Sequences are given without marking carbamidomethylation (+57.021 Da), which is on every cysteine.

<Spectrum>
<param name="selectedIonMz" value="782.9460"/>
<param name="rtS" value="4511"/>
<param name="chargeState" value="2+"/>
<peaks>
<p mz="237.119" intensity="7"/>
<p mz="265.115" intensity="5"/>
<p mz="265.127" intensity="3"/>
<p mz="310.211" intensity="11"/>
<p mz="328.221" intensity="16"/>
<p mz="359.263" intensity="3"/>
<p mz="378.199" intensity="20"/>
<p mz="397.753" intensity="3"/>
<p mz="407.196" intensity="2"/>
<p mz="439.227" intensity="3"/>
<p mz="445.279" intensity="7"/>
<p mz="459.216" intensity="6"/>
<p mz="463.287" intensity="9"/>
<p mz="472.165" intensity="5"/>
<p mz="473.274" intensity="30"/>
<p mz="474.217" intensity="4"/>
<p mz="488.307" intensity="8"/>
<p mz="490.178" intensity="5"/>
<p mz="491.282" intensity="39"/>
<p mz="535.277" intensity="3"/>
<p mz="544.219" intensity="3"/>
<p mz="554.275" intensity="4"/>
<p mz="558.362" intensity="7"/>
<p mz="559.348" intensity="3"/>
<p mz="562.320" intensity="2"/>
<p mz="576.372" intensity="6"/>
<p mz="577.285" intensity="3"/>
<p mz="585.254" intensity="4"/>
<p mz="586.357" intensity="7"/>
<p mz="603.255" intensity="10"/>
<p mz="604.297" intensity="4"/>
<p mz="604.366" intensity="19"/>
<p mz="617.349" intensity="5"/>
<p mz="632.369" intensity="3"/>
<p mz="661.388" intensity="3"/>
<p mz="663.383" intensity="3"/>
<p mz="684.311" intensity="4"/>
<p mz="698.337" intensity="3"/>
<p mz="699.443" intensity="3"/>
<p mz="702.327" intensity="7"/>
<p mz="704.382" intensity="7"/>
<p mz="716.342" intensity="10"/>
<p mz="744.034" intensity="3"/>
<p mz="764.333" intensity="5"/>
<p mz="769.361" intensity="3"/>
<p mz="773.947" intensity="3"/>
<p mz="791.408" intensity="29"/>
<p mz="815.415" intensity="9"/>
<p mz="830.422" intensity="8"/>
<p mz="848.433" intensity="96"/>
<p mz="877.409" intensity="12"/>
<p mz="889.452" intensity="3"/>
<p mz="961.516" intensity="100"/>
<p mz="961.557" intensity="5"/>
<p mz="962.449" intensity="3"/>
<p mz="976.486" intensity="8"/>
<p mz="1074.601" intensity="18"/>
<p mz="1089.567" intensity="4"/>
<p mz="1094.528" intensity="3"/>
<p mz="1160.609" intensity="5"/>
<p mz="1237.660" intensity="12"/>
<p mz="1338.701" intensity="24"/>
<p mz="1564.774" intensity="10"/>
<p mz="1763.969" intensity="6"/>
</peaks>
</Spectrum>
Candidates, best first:
1. IITYILGSSEELVK: 99%
Formula: C72H121N15O23 | Explained intensity: 71% | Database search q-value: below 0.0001 | Protein: Hexosyltransferase (LOC116042995, A0A8C9WPN2) | Residues: 428-441 | Precursor neutral mass: 1563.877 Da | Residues whose order the peaks leave open: L12-K14
Peak identities:
- internal-TY, 265.115
- b3-H2O+, 310.211
- b3+, 328.221
- y3+, 359.263
- internal-ITY, 378.199
- a4+, 463.287
- b4-H2O+, 473.274
- y4+, 488.307
- b4+, 491.282
- a5+, 576.372
- b5-H2O+, 586.357
- b5+, 604.366
- y5+, 617.349
- b6-H2O+, 699.443
- y6+, 704.382
- p-H2O++, 773.947
- y7+, 791.408
- y8-H2O+, 830.422
- y8+, 848.433
- y9+, 961.516
- y10+, 1074.601
- y11+, 1237.660
- y12+, 1338.701

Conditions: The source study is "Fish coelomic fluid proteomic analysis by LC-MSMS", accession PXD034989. The protease used was trypsin. The data come from timsTOF Pro.